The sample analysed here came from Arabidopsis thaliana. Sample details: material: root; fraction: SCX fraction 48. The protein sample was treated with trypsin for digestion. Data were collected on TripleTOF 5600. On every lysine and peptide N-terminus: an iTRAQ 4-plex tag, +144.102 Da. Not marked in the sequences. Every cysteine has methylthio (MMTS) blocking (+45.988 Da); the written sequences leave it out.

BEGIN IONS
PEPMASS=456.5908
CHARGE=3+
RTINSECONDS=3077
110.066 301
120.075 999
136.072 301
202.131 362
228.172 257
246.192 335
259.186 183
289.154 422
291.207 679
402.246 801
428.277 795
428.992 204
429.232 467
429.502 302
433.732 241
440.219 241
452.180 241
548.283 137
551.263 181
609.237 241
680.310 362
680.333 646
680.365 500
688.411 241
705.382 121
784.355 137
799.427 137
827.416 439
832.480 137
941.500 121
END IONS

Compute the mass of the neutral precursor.
That works out to 1366.751 Da: (m/z − 1.00728) × 3.

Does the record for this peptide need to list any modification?
No, none to report.

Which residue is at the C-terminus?
It is lysine (K).

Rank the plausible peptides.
{"GSIYDFLHK": "almost certain"}

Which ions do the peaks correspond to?
202.131 = b1; 402.246 = b3; 428.277 = y2; 680.333 = b5; 827.416 = b6